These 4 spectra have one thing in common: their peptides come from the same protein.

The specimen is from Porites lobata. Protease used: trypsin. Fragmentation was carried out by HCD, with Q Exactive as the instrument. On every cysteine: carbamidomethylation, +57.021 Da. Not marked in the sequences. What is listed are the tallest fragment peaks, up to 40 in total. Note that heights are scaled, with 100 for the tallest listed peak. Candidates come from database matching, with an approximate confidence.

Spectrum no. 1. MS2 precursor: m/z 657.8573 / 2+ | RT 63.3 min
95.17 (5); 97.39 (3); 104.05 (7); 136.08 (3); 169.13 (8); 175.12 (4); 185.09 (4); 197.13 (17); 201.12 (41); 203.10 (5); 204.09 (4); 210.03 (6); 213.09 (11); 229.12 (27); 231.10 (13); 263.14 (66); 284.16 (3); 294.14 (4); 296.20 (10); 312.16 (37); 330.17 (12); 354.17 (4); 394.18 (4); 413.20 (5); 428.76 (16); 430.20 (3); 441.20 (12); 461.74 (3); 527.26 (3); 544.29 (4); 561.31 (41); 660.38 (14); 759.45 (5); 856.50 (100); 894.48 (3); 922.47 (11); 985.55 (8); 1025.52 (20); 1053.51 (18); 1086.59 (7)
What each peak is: 175.12 -> y1 +R, 561.31 -> y5, 660.38 -> y6 +V, 759.45 -> y7 +V, 856.50 -> y8 +P, 428.76 -> y8++, 985.55 -> y9 +E, 1086.59 -> y10 +T, 229.12 -> b2 +DL, 330.17 -> b3 +T, 544.29 -> y5-NH3, 312.16 -> b3-H2O, 441.20 -> b4-H2O, 201.12 -> a2, 169.13 -> int(PV-CO), 197.13 -> int(PV), 203.10 -> int(TE-CO), 213.09 -> int(TE-H2O), 231.10 -> int(TE), 296.20 -> int(PVV)
Leading candidate: DLTEPVVPFAAR
Probability: 99%

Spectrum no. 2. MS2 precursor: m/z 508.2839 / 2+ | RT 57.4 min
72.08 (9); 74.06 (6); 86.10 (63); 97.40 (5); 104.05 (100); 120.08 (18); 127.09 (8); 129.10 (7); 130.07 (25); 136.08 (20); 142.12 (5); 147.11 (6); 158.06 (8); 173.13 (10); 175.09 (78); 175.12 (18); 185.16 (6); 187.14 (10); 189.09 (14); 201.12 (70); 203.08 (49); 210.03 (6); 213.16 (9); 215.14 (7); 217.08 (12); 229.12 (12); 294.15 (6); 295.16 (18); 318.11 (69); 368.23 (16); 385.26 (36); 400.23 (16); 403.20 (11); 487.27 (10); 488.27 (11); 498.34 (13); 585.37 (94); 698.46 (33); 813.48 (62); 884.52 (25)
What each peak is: 175.12 -> y1 +R, 385.26 -> y3 +PI, 498.34 -> y4 +I, 585.37 -> y5 +S, 698.46 -> y6 +I, 813.48 -> y7 +D, 884.52 -> y8 +A, 203.08 -> b2 +MA, 318.11 -> b3 +D, 368.23 -> y3-NH3, 175.09 -> a2, 173.13 -> int(IS-CO), 201.12 -> int(IS), 229.12 -> int(DI), 86.10 -> L/I immonium, 104.05 -> M immonium
Leading candidate: MADISIPIR
Probability: 99%

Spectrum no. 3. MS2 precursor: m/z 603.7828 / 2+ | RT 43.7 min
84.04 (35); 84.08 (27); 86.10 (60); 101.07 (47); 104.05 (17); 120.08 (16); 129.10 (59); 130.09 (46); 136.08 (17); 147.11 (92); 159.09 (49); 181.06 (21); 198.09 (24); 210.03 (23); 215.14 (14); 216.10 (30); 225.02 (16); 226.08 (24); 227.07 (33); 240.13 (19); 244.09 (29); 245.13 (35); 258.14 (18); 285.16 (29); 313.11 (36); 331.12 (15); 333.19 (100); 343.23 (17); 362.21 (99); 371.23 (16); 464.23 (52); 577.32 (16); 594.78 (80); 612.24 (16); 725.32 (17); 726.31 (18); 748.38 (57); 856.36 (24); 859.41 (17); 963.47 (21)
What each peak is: 147.11 -> y1 +K, 333.19 -> y2 +W, 464.23 -> y3 +M, 577.32 -> y4 +I, 748.38 -> y6 +GN, 963.47 -> y8 +SQ, 244.09 -> b2 +QD, 331.12 -> b3 +S, 129.10 -> y1-H2O, 130.09 -> y1-NH3, 859.41 -> y7-NH3, 226.08 -> b2-H2O, 227.07 -> b2-NH3, 313.11 -> b3-H2O, 612.24 -> b6-H2O, 725.32 -> b7-H2O, 726.31 -> b7-NH3, 856.36 -> b8-H2O, 101.07 -> a1, 216.10 -> a2, 594.78 -> precursor-H2O++, 285.16 -> int(GNI), 84.04 -> Q-NH3 immonium, 84.08 -> K-NH3 immonium, 86.10 -> L/I immonium, 104.05 -> M immonium, 159.09 -> W immonium
Leading candidate: QDSQGNIMWK
Probability: 99%

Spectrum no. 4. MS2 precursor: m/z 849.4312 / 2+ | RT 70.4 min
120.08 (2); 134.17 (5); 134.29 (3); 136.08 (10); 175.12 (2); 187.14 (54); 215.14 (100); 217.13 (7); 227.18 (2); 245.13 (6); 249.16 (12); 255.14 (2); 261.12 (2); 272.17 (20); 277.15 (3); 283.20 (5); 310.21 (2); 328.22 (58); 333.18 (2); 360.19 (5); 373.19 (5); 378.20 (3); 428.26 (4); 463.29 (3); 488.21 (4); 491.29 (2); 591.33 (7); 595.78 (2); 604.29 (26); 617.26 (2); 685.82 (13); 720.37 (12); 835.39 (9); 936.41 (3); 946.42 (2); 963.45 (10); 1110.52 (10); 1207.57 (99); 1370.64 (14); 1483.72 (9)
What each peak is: 175.12 -> y1 +R, 272.17 -> y2 +P, 428.26 -> y4 +GV, 591.33 -> y5 +Y, 720.37 -> y6 +E, 835.39 -> y7 +D, 963.45 -> y8 +Q, 1110.52 -> y9 +F, 1207.57 -> y10 +P, 604.29 -> y10++, 1370.64 -> y11 +Y, 685.82 -> y11++, 1483.72 -> y12 +L, 215.14 -> b2 +TI, 328.22 -> b3 +L, 491.29 -> b4 +Y, 255.14 -> y2-NH3, 946.42 -> y8-NH3, 595.78 -> y10-NH3++, 310.21 -> b3-H2O, 187.14 -> a2, 463.29 -> a4, 217.13 -> int(PF-CO), 227.18 -> int(IL), 245.13 -> int(PF), 249.16 -> int(LY-CO), 261.12 -> int(YP), 277.15 -> int(LY), 373.19 -> int(PFQ), 488.21 -> int(PFQD), 617.26 -> int(PFQDE), 120.08 -> F immonium, 136.08 -> Y immonium
Leading candidate: TILYPFQDEYGVPR
Probability: 99%

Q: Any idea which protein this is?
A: Tyrosinase copper-binding domain-containing protein (PLOB_00027709, A0ABN8NRX3).

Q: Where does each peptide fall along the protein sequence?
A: QDSQGNIMWK (296-305), TILYPFQDEYGVPR (386-399), MADISIPIR (543-551), DLTEPVVPFAAR (593-604).

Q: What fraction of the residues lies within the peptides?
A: Coverage 7% (45/621 residues).